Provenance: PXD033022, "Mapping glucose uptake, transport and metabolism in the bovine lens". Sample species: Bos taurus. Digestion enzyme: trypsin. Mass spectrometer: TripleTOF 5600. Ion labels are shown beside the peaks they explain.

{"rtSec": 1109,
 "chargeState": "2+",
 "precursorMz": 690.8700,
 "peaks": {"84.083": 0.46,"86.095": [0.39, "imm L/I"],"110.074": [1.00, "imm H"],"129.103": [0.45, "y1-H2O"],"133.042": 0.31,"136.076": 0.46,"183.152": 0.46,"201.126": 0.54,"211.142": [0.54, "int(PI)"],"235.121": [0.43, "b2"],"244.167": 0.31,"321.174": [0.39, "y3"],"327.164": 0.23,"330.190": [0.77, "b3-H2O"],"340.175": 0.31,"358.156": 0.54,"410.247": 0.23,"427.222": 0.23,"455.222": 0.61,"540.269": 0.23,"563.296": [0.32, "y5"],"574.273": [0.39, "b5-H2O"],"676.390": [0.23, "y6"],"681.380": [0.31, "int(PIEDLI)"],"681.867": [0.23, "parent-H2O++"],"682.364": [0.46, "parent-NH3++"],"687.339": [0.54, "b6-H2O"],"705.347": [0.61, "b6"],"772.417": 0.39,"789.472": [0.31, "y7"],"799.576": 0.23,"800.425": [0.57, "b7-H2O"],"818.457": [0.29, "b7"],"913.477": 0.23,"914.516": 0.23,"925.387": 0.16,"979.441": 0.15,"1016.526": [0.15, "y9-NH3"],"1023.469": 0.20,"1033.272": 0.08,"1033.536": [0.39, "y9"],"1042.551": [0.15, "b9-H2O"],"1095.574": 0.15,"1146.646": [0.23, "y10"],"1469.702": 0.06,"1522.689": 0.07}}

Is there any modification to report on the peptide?
No modification to report.

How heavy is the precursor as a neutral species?
1379.725 Da, the result of (m/z minus 1.00728) times 2.

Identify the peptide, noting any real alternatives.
{"HPIEDLIIESSK": 0.99}

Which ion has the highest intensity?
Peak at m/z 110.074, assigned imm H: the immonium ion of histidine.

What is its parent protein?
Dematin (DMTN, Q08DM1), residues 162 to 173.

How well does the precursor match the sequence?
Against the calculated m/z of 690.8721, the error is -3.0 ppm.

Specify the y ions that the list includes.
y3, y5, y6, y7, y9 and y10.